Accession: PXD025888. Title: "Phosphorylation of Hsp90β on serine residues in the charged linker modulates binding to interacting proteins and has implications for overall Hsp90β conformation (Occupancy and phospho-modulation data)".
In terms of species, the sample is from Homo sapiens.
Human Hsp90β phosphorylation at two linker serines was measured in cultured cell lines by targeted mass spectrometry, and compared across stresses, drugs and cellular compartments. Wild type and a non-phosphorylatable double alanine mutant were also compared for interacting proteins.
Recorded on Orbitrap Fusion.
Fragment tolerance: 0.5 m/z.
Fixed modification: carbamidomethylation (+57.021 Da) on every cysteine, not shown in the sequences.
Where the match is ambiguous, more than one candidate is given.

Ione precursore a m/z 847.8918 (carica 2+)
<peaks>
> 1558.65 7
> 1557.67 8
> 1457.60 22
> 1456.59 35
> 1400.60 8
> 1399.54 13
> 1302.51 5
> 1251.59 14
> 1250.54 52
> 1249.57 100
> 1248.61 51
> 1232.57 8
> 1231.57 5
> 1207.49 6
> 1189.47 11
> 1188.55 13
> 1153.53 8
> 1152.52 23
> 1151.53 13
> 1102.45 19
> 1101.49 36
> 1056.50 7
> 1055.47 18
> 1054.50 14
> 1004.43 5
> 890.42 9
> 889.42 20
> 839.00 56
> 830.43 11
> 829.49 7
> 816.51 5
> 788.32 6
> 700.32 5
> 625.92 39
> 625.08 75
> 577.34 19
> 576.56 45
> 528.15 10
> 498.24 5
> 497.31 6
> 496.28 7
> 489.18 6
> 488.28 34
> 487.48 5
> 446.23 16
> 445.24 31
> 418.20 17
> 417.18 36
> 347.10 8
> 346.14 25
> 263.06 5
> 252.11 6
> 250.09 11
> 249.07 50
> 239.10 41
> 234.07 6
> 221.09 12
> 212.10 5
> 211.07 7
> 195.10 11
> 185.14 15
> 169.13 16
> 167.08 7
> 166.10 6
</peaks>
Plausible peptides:
- HTGPNSPDTANDGFVR[+10.0083] - 0.99
Formula: C64[13C]6H105N19[15N]4O26
Monoisotopic mass: 1693.7684 Da
Share of listed intensity explained: 34%
Backbone bonds with an ion: 10 of 15
Neutral mass: 1693.769 Da
Identified fragments:
<peaks>
> 1558.65 7 "y15 isotope"
> 1557.67 8 "y15"
> 1457.60 22 "y14 isotope"
> 1456.59 35 "y14"
> 1400.60 8 "y13 isotope"
> 1399.54 13 "y13"
> 1302.51 5 "y12"
> 1251.59 14 "unassigned"
> 1250.54 52 "unassigned"
> 1249.57 100 "unassigned"
> 1248.61 51 "unassigned"
> 1232.57 8 "unassigned"
> 1231.57 5 "unassigned"
> 1207.49 6 "b12"
> 1189.47 11 "unassigned"
> 1188.55 13 "y11"
> 1153.53 8 "unassigned"
> 1152.52 23 "unassigned"
> 1151.53 13 "unassigned"
> 1102.45 19 "y10 isotope"
> 1101.49 36 "y10"
> 1056.50 7 "unassigned"
> 1055.47 18 "unassigned"
> 1054.50 14 "unassigned"
> 1004.43 5 "y9"
> 890.42 9 "y8 isotope"
> 889.42 20 "y8"
> 839.00 56 "precursor-H2O(2+)"
> 830.43 11 "unassigned"
> 829.49 7 "unassigned"
> 816.51 5 "unassigned"
> 788.32 6 "unassigned"
> 700.32 5 "unassigned"
> 625.92 39 "unassigned"
> 625.08 75 "unassigned"
> 577.34 19 "unassigned"
> 576.56 45 "unassigned"
> 528.15 10 "unassigned"
> 498.24 5 "unassigned"
> 497.31 6 "unassigned"
> 496.28 7 "unassigned"
> 489.18 6 "unassigned"
> 488.28 34 "y4"
> 487.48 5 "unassigned"
> 446.23 16 "unassigned"
> 445.24 31 "y8(2+)"
> 418.20 17 "unassigned"
> 417.18 36 "unassigned"
> 347.10 8 "unassigned"
> 346.14 25 "unassigned"
> 263.06 5 "unassigned"
> 252.11 6 "unassigned"
> 250.09 11 "unassigned"
> 249.07 50 "unassigned"
> 239.10 41 "b2"
> 234.07 6 "unassigned"
> 221.09 12 "b2-H2O"
> 212.10 5 "unassigned"
> 211.07 7 "a2"
> 195.10 11 "unassigned"
> 185.14 15 "y1"
> 169.13 16 "unassigned"
> 167.08 7 "y1-H2O"
> 166.10 6 "unassigned"
</peaks>